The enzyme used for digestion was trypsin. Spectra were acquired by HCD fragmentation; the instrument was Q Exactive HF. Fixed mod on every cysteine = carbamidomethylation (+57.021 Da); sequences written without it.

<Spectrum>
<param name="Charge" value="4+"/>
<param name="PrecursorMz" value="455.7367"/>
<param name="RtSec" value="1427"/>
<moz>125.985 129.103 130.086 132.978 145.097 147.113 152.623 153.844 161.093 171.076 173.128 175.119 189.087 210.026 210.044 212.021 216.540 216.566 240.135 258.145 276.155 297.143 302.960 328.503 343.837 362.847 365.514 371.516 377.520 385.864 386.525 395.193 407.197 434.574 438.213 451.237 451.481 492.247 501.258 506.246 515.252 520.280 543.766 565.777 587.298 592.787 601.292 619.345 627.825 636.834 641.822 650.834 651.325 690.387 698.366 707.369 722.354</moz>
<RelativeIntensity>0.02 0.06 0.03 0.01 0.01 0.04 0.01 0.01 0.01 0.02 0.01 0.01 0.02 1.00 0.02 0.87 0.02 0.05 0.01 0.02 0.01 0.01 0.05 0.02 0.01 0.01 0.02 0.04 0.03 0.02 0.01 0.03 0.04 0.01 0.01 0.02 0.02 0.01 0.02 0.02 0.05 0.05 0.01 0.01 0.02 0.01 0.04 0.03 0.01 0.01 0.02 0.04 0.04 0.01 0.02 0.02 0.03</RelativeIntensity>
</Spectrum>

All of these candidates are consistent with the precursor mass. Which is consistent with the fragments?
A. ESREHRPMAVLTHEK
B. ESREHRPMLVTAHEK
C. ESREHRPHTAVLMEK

The peptide is ESREHRPHTAVLMEK (C).

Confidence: 99%
Matched peaks:
129.10  y1-H2O
130.09  y1-NH3
147.11  y1
189.09  a2
258.15  y2-H2O
276.16  y2
343.84  b8^3
377.52  b9^3
407.20  y3
438.21  b7-NH3^2
451.24  parent-H2O^4
451.48  parent-NH3^4
506.25  b8-H2O^2
515.25  b8^2
520.28  y4
565.78  b9^2
592.79  b10-NH3^2
601.29  b10^2
619.35  y5
641.82  b11-H2O^2
650.83  b11^2
690.39  y6
698.37  b12-H2O^2
707.37  b12^2